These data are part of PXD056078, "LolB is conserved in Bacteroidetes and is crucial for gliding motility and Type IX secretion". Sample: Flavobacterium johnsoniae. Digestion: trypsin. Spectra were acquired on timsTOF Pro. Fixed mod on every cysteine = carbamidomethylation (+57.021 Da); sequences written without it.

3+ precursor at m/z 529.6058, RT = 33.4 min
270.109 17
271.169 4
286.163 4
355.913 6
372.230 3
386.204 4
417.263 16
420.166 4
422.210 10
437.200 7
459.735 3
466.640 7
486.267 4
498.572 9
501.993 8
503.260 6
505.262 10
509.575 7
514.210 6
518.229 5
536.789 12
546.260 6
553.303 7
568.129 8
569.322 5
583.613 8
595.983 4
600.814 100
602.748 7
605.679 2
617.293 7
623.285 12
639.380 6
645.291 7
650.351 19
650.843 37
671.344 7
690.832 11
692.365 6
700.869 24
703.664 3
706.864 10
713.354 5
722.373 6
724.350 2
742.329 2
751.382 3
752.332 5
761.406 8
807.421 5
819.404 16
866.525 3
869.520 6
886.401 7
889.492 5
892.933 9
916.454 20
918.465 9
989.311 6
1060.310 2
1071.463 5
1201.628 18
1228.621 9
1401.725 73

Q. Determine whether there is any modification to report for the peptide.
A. None.

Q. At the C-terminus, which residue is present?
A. Arginine [R].

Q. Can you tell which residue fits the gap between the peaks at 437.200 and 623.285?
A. The residue mass of tryptophan (W) is 186.079, which matches the gap of 186.085.

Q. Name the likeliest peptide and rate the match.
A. GETVQRPPVWMMR, 99%

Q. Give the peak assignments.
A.
y(9)++ 600.81
y(11)++ 700.87
y(7) 916.45
y(10)++ 650.35
b(3)-H2O 270.11
y(6) 819.40
y(8)++ 536.79
y(4) 623.29
y(3) 437.20
int. PVWMM 645.29
b(6) 671.34
y(11)-NH3++ 692.37
y(3)-NH3 420.17
b(7)-NH3 751.38

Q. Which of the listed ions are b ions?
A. b6.